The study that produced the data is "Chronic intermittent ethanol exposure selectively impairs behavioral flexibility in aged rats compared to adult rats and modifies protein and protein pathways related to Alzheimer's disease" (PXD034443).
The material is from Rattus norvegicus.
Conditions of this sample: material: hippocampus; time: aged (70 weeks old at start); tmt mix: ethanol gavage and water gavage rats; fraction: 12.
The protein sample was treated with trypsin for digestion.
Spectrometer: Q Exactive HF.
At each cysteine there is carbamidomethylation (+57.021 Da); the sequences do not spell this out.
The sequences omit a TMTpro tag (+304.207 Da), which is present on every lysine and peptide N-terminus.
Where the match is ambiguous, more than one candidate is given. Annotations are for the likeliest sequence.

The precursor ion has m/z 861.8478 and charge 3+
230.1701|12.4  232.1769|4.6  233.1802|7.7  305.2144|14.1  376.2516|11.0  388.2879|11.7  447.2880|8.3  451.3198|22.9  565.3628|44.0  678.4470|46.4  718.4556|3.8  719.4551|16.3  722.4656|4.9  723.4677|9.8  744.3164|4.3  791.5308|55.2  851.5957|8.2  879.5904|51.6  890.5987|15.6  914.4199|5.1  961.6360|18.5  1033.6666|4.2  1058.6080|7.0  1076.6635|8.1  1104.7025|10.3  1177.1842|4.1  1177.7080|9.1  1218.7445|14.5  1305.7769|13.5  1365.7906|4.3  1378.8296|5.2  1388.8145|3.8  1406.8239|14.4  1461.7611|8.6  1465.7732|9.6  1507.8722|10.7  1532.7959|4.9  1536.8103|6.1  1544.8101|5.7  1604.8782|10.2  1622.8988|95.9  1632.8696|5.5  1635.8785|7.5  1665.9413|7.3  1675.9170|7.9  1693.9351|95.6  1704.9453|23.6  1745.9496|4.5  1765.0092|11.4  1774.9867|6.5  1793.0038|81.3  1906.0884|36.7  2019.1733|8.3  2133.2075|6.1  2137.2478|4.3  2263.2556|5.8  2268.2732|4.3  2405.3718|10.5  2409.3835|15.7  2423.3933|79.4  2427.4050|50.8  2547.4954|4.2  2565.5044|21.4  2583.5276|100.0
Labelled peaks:
305.2144 cleaved tag
376.2516 b1
447.2880 b2
451.3198 y1
565.3628 y2
678.4470 y3
791.5308 y4
851.5957 a3
879.5904 b3
890.5987 y5
961.6360 y6
1033.6666 b5
1058.6080 b16-NH3 2+
1076.6635 y7
1104.7025 b6
1177.7080 y8
1218.7445 b7
1305.7769 b8
1365.7906 y10
1378.8296 a9
1388.8145 b9-H2O
1406.8239 b9
1507.8722 b10
1604.8782 b11-H2O
1622.8988 b11
1665.9413 a12
1675.9170 b12-H2O
1693.9351 b12
1704.9453 y14
1765.0092 a13
1774.9867 b13-H2O
1793.0038 b13
1906.0884 b14
2019.1733 b15
2133.2075 b16
2137.2478 y15
2583.5276 parent
Assignment: AAKPGANSTTDAVLLNK - secure
Molecular formula: C95[13C]21H198N24[15N]6O34; Monoisotopic mass: 2582.5213 Da; Precursor mass error: +0.1 ppm; Share of listed intensity explained: 73%; Bonds covered: 15 of 16; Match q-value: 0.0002; From protein: Inositol 1,4,5-trisphosphate-gated calcium channel ITPR1 (Itpr1, P29994); Species: Rattus norvegicus; Precursor neutral mass: 2582.522 Da; Order not shown by the fragments: P4-G5